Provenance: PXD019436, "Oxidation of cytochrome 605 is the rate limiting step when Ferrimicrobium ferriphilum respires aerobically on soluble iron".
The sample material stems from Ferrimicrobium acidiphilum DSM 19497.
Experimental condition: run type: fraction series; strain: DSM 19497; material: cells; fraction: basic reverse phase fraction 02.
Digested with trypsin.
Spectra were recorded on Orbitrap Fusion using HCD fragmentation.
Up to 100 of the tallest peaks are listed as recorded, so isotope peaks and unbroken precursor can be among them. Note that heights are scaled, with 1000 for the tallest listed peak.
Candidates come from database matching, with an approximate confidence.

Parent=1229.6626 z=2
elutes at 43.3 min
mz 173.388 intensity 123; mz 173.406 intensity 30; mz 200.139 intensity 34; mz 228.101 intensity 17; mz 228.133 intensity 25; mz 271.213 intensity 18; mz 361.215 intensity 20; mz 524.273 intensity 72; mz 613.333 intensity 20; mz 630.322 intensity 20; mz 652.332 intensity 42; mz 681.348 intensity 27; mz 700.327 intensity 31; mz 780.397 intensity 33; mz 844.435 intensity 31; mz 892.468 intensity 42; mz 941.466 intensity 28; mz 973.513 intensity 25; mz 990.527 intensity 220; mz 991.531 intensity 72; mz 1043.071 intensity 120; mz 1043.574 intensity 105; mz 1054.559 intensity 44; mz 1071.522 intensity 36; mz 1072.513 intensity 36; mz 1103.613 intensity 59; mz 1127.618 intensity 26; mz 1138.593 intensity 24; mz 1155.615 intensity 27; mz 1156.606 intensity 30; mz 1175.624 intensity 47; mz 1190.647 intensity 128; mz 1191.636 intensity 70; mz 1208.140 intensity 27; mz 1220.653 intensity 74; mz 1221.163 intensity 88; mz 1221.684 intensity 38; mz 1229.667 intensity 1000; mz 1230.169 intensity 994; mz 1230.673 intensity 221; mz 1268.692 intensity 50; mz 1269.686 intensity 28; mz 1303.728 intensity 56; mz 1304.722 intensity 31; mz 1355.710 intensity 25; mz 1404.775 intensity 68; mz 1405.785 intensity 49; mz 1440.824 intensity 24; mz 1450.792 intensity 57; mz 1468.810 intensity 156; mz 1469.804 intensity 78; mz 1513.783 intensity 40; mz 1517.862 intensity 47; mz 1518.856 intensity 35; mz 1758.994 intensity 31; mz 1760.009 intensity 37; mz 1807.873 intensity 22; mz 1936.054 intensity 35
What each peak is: int(AK) (200.139), b3-H2O+ (228.101), y3+ (361.215), y4+ (524.273), int(PLQQY) (630.322), y5+ (652.332), b8+ (700.327), y6+ (780.397), b10+ (941.466), y8-NH3+ (973.513), y8+ (990.527), y8+ isotope (991.531), y19++ (1043.071), y19++ isotope (1043.574), b11+ (1054.559), y9+ (1103.613), b12-NH3+ (1138.593), b12+ (1155.615), b22++ (1156.606), y10+ (1190.647), prec-H2O++ (1220.653), prec-H2O++ isotope (1221.163), prec++ (1229.667), prec++ isotope (1230.169), prec++ 2nd isotope (1230.673), b13+ (1268.692), b13+ isotope (1269.686), y11+ (1303.728), y11+ isotope (1304.722), b14+ (1355.710), y12+ (1404.775), y12+ isotope (1405.785), b15-H2O+ (1450.792), b15+ (1468.810), b15+ isotope (1469.804), y13+ (1517.862), y13+ isotope (1518.856), y15+ (1758.994), y15+ isotope (1760.009)
Best candidate: SSAKPGGDLQLTISLPLQQYVDK (99%)
PTMs: none
Molecular formula: C109H180N28O36
Calculated monoisotopic mass: 2457.3115 Da
Cleavages seen: 13 of 22
Protein: Penicillin-binding protein PbpB (pbpB1, A0A0D8FXR8)
Protein's organism: Ferrimicrobium acidiphilum
Measured neutral mass: 2457.311 Da